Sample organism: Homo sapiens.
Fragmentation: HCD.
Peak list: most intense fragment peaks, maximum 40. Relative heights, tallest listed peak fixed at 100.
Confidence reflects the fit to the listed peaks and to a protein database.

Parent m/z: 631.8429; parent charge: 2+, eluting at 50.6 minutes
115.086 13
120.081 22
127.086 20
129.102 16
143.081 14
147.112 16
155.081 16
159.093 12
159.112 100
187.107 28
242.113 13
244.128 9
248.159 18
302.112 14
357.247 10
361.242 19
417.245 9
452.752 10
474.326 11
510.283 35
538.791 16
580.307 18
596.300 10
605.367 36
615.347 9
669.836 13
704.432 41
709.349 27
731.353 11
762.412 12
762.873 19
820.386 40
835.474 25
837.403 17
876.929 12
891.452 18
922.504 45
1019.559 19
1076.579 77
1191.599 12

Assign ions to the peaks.
147.11 = y1; 248.16 = y2; 361.24 = y3; 474.33 = y4; 605.37 = y5; 704.43 = y6; 835.47 = y7; 922.50 = y8; 1019.56 = y9; 510.28 = y9^2; 1076.58 = y10; 538.79 = y10^2; 187.11 = b2; 244.13 = b3; 129.10 = y1-H2O; 452.75 = y8-H2O^2; 159.11 = a2; 127.09 = internal GP-CO; 155.08 = internal GP; 242.11 = internal GPS

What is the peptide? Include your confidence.
SVGPSMVMILTK
Reliability: 99%
Alternative assignments: nothing close

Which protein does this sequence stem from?
Thioredoxin domain-containing protein 3 (NME8, Q8N427), residues 514 to 525.

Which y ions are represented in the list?
y1, y2, y3, y4, y5, y6, y7, y8, y9 and y10.